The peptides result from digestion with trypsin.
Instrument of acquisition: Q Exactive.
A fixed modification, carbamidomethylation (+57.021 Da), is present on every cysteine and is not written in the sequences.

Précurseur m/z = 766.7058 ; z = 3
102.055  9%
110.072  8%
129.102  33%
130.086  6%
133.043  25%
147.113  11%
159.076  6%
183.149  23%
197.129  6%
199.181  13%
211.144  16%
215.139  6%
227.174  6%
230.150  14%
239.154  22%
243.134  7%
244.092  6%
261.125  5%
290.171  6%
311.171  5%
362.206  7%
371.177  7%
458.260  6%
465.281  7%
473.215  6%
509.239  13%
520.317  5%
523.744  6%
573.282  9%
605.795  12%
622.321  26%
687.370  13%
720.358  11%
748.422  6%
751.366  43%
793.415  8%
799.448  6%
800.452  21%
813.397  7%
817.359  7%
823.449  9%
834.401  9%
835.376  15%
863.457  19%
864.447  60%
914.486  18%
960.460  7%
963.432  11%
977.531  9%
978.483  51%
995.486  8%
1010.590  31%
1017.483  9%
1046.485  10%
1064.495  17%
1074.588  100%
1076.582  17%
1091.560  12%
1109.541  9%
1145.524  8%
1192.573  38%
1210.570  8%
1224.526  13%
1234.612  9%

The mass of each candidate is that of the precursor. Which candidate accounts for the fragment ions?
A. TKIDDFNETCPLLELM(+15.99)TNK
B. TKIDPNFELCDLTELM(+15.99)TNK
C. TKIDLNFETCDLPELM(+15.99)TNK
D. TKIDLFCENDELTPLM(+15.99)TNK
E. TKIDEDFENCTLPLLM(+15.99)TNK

Best fit: A
How many b and y ions match? 17 for A, 7 for B, 7 for C, 6 for D and 6 for E.

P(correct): 99%
Ion assignments: 102.055 [E immonium]; 129.102 [y1-H2O]; 130.086 [y1-NH3]; 133.043 [C(cam) immonium]; 147.113 [y1]; 183.149 [PL-CO internal]; 199.181 [LL-CO internal]; 211.144 [PL internal]; 215.139 [LE-CO internal]; 227.174 [LL internal]; 230.150 [b2]; 243.134 [LE internal]; 244.092 [NE internal]; 261.125 [LM(+15.99) internal]; 362.206 [y3]; 371.177 [CPL internal]; 458.260 [b4]; 473.215 [b8-H2O++]; 509.239 [y4]; 523.744 [b9-H2O++]; 573.282 [b5]; 622.321 [y5]; 687.370 [y6-CH4SO]; 720.358 [b6]; 751.366 [y6]; 800.452 [y7-CH4SO]; 817.359 [b7-NH3]; 834.401 [b7]; 864.447 [y7]; 963.432 [b8]; 977.531 [y8]; 1010.590 [y9-CH4SO]; 1046.485 [b9-H2O]; 1064.495 [b9]; 1074.588 [y9]; 1224.526 [b10]; 1234.612 [y10]